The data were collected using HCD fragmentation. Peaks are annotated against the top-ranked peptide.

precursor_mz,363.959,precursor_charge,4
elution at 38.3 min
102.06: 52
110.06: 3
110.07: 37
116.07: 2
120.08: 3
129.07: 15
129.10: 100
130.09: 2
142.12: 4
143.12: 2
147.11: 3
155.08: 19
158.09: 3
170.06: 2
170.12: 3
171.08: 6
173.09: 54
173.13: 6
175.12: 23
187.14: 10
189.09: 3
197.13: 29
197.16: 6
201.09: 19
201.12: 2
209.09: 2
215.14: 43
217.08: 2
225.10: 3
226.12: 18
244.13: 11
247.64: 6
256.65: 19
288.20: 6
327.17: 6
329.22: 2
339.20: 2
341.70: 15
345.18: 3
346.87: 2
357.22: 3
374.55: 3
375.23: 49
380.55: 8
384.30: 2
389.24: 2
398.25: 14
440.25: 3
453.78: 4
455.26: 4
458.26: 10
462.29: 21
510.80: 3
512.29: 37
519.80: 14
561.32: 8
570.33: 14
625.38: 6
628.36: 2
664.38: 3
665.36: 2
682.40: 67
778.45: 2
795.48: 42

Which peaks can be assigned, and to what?
  175.12 y1 +R
  288.20 y2 +L
  375.23 y3 +S
  512.29 y4 +H
  256.65 y4++
  625.38 y5 +L
  682.40 y6 +G
  341.70 y6++
  795.48 y7 +L
  398.25 y7++
  462.29 y8++ +K
  519.80 y9++ +D
  346.87 y9+++
  570.33 y10++ +T
  380.55 y10+++
  201.09 b2 +AE
  158.09 y1-NH3
  247.64 y4-H2O++
  665.36 y6-NH3
  778.45 y7-NH3
  389.24 y7-H2O++
  453.78 y8-NH3++
  510.80 y9-H2O++
  561.32 y10-H2O++
  173.09 a2
  173.13 internal-SL-CO
  187.14 internal-IT-CO
  189.09 internal-TD-CO
  197.13 internal-IT-H2O
  201.12 internal-SL
  215.14 internal-IT
  217.08 internal-TD
  225.10 internal-HS
  244.13 internal-DK
  327.17 internal-TDK-H2O
  345.18 internal-TDK
  458.26 internal-ITDK
  102.06 E immonium
  110.07 H immonium

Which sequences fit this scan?
AEITDKLGLHSLR (very high, 99%)

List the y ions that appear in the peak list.
y1, y2, y3, y4, y5, y6, y7, y8, y9 and y10.

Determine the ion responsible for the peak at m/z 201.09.
The peak at m/z 201.09 is the ion b2, which here means the first 2 residues (AE), charge 1+.

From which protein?
ADP-ribosylation factor 1 (ARF1, P84077), residues 137 to 149 (not unique: other genes encoding it, 1).